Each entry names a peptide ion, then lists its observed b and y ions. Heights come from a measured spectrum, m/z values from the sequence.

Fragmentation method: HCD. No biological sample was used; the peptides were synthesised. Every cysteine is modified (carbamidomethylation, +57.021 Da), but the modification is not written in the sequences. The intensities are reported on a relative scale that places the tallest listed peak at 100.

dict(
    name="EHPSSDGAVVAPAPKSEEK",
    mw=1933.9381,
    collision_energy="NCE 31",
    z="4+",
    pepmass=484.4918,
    mzs=np.array([147.113, 267.109, 276.155, 295.827, 355.641, 359.193, 364.162, 385.552, 391.159, 394.711, 443.237, 451.194, 478.756, 492.230, 528.290, 577.824, 620.325, 641.854, 653.253, 699.367, 710.274, 717.378, 781.311, 788.415, 880.380, 885.468, 956.505]),
    intensities=np.array([12, 10, 9, 3, 3, 9, 1, 1, 3, 6, 100, 1, 64, 7, 32, 11, 1, 1, 4, 3, 30, 46, 42, 12, 8, 38, 8]),
    label=["y1", "b2", "y2", "y8+++", "b7++", "y6++", "b3", "y11+++", "b8++", "y7++", "y8++", "b4", "y9++", "y4", "y10++", "y11++", "y5", "y13++", "b6", "y14++", "b7", "y6", "b8", "y7", "b9", "y8", "y9"]
)

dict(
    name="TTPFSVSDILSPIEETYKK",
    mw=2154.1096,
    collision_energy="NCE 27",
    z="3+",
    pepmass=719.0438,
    mzs=np.array([147.113, 203.103, 275.208, 438.271, 504.274, 539.319, 547.790, 604.332, 660.874, 668.361, 718.388, 761.904, 797.404, 811.438, 854.954, 910.488, 928.488, 948.467, 977.014, 1007.541, 1027.538, 1094.573, 1207.657, 1435.768, 1522.800]),
    intensities=np.array([5, 37, 2, 2, 43, 4, 24, 6, 3, 4, 5, 13, 7, 9, 40, 4, 24, 3, 100, 37, 2, 27, 9, 2, 3]),
    label=["y1", "b2", "y2", "y3", "y8++", "y4", "y9++", "y10++", "y11++", "y5", "y12++", "y13++", "y6", "y14++", "y15++", "y7", "y16++", "b9", "y17++", "y8", "y18++", "y9", "y10", "y12", "y13"]
)

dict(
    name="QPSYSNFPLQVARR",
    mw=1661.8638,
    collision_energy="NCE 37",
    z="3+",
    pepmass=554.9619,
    mzs=np.array([175.119, 226.119, 371.738, 402.257, 420.264, 493.798, 501.326, 550.820, 594.336, 629.384, 675.867, 719.383, 742.468, 744.883, 767.910, 839.521, 986.589]),
    intensities=np.array([54, 3, 2, 7, 43, 26, 6, 32, 100, 7, 23, 75, 6, 4, 6, 12, 3]),
    label=["y1", "b2", "y6++", "y3", "y7++", "y8++", "y4", "y9++", "y10++", "y5", "y11++", "y12++", "y6", "b13++", "y13++", "y7", "y8"]
)

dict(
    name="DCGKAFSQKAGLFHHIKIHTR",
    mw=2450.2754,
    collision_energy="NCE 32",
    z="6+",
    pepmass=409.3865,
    mzs=np.array([175.119, 207.116, 263.658, 276.065, 276.167, 302.187, 327.706, 333.086, 347.874, 384.248, 396.896, 413.226, 434.591, 452.777, 453.598, 477.277, 519.976, 521.307, 526.310, 532.218, 591.673, 594.841, 640.695, 651.383, 654.405, 664.374, 679.894, 715.412, 767.489, 779.460, 904.548, 1041.606]),
    intensities=np.array([37, 34, 11, 12, 42, 66, 16, 2, 26, 27, 20, 70, 9, 100, 37, 39, 25, 52, 56, 6, 13, 35, 7, 7, 70, 6, 33, 42, 32, 13, 25, 2]),
    label=["y1", "y3++", "y4++", "b2", "y2", "y7+++", "y5++", "b3", "y8+++", "y6++", "y9+++", "y3", "y10+++", "y7++", "y11+++", "y12+++", "y13+++", "y8++", "y4", "b5", "y15+++", "y9++", "y16+++", "y10++", "y5", "y17+++", "y11++", "y12++", "y6", "y13++", "y7", "y8"]
)

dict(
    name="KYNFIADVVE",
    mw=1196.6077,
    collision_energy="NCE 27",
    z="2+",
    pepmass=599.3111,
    mzs=np.array([148.060, 247.129, 292.166, 333.684, 346.197, 369.203, 406.208, 426.716, 461.224, 476.250, 525.785, 532.261, 553.277, 645.345, 666.361, 737.398, 792.414, 852.425, 906.457, 951.493, 1050.562]),
    intensities=np.array([76, 68, 1, 4, 2, 3, 2, 16, 1, 9, 1, 2, 5, 2, 14, 8, 1, 53, 2, 100, 31]),
    label=["y1", "y2", "b2", "b5++", "y3", "b6++", "b3", "b7++", "y4", "b8++", "b9++", "y5", "b4", "y6", "b5", "b6", "y7", "b7", "y8", "b8", "b9"]
)

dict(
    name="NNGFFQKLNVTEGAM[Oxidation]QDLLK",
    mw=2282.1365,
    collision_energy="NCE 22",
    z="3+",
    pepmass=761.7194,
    mzs=np.array([147.113, 229.093, 260.197, 286.115, 433.183, 446.234, 488.308, 510.755, 532.270, 561.279, 581.804, 610.813, 616.366, 632.328, 696.849, 725.360, 760.878, 763.402, 834.439, 852.453, 891.460, 925.988, 949.489, 955.939, 999.522, 1020.503, 1028.033, 1063.532, 1069.023, 1121.551, 1162.600, 1220.619]),
    intensities=np.array([41, 50, 20, 28, 24, 10, 12, 14, 23, 49, 51, 11, 15, 31, 21, 52, 20, 41, 29, 11, 100, 61, 20, 12, 36, 61, 72, 23, 13, 63, 24, 12]),
    label=["y1", "b2", "y2", "b3", "b4", "y8++", "y4", "y9++", "b9++", "y10++", "b10++", "y11++", "y5", "b11++", "b12++", "b13++", "b14++", "y6", "y7", "y15++", "y8", "y16++", "b8", "b17++", "y17++", "y9", "y18++", "b9", "b19++", "y10", "b10", "y11"]
)

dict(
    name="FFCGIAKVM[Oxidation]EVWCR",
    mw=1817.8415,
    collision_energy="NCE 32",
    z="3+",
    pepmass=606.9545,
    mzs=np.array([175.119, 295.144, 335.150, 455.175, 521.229, 562.273, 597.792, 620.297, 654.334, 682.844, 749.340, 762.860, 836.394, 896.375, 995.444, 1123.539, 1194.576]),
    intensities=np.array([38, 29, 12, 9, 32, 36, 52, 19, 19, 64, 28, 100, 16, 33, 36, 16, 19]),
    label=["y1", "b2", "y2", "b3", "y3", "y8++", "y9++", "y4", "y10++", "y11++", "y5", "y12++", "y13++", "y6", "y7", "y8", "y9"]
)

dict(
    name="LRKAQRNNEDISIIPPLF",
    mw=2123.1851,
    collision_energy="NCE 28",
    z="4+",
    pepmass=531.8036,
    mzs=np.array([166.086, 279.170, 376.223, 409.218, 446.913, 473.276, 475.923, 513.618, 551.313, 583.664, 613.323, 616.015, 669.865, 713.381, 769.924, 826.466]),
    intensities=np.array([65, 5, 6, 6, 2, 37, 7, 18, 23, 7, 10, 5, 4, 24, 100, 59]),
    label=["y1", "y2", "y3", "b10+++", "b11+++", "y4", "b12+++", "b13+++", "b14+++", "b15+++", "b10++", "b16+++", "b11++", "b12++", "b13++", "b14++"]
)

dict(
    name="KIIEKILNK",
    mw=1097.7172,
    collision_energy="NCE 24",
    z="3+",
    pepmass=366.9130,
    mzs=np.array([147.113, 242.186, 244.166, 261.156, 308.213, 355.270, 363.250, 372.734, 374.240, 419.792, 429.276, 476.813, 484.313, 485.818, 487.324, 612.408, 615.419, 744.461, 857.545]),
    intensities=np.array([23, 4, 26, 29, 11, 6, 10, 6, 80, 3, 71, 7, 19, 100, 50, 24, 20, 30, 5]),
    label=["y1", "b2", "y4++", "y2", "y5++", "b3", "b6++", "y6++", "y3", "b7++", "y7++", "b8++", "b4", "y8++", "y4", "b5", "y5", "y6", "y7"]
)

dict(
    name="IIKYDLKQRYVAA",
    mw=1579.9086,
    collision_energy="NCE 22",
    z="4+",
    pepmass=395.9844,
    mzs=np.array([161.092, 227.175, 317.184, 373.726, 418.243, 441.259, 452.254, 474.282, 474.785, 489.949, 497.961, 579.853, 613.830, 633.361, 661.385, 677.878, 707.383, 710.919, 746.438, 746.445]),
    intensities=np.array([17, 12, 3, 12, 3, 8, 21, 40, 15, 100, 77, 3, 28, 69, 4, 11, 5, 7, 9, 9]),
    label=["y2", "b2", "b5++", "b6++", "y7++", "b10+++", "y11+++", "b11+++", "y8++", "y12+++", "b12+++", "b9++", "y10++", "b5", "b10++", "y11++", "y6", "b11++", "b12++", "b6"]
)

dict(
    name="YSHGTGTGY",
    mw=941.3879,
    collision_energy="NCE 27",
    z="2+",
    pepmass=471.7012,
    mzs=np.array([182.081, 239.103, 388.162, 445.183, 546.231, 603.252, 704.300, 761.321, 779.332]),
    intensities=np.array([100, 76, 7, 7, 8, 11, 28, 64, 10]),
    label=["y1", "y2", "b3", "b4", "b5", "b6", "b7", "b8", "y8"]
)

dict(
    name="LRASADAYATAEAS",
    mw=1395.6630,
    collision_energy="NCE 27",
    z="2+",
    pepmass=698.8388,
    mzs=np.array([106.050, 177.087, 424.717, 460.235, 510.759, 546.278, 610.799, 685.363, 848.426, 919.463, 1020.511, 1091.548, 1220.591]),
    intensities=np.array([20, 46, 24, 58, 71, 28, 42, 40, 54, 100, 57, 57, 42]),
    label=["y1", "y2", "b8++", "b9++", "b10++", "b11++", "b12++", "b7", "b8", "b9", "b10", "b11", "b12"]
)

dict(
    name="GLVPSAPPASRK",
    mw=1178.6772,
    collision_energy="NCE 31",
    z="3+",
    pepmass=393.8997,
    mzs=np.array([147.113, 171.113, 270.181, 279.672, 303.214, 328.198, 363.716, 390.246, 407.233, 455.759, 461.283, 505.293, 525.303, 558.336, 655.389, 726.426, 813.458, 910.510]),
    intensities=np.array([4, 51, 8, 13, 1, 94, 10, 7, 6, 36, 11, 2, 2, 64, 100, 30, 48, 1]),
    label=["y1", "b2", "b3", "y5++", "y2", "y6++", "y7++", "y3", "y8++", "y9++", "y4", "y10++", "b6", "y5", "y6", "y7", "y8", "y9"]
)

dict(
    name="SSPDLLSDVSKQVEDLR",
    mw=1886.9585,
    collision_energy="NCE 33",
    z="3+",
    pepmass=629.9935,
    mzs=np.array([175.071, 175.119, 288.203, 403.230, 444.251, 487.767, 500.235, 532.273, 537.301, 594.815, 613.319, 629.320, 631.341, 638.331, 694.873, 751.415, 759.400, 808.928, 857.455, 887.495, 974.527, 1073.595, 1188.622, 1275.654, 1388.738]),
    intensities=np.array([39, 24, 58, 18, 14, 15, 3, 35, 25, 13, 4, 5, 53, 94, 88, 85, 60, 99, 100, 20, 43, 11, 10, 26, 7]),
    label=["b2", "y1", "y2", "y3", "y7++", "y8++", "b5", "y4", "y9++", "y10++", "b6", "b12++", "y5", "y11++", "y12++", "y13++", "y6", "y14++", "y15++", "y7", "y8", "y9", "y10", "y11", "y12"]
)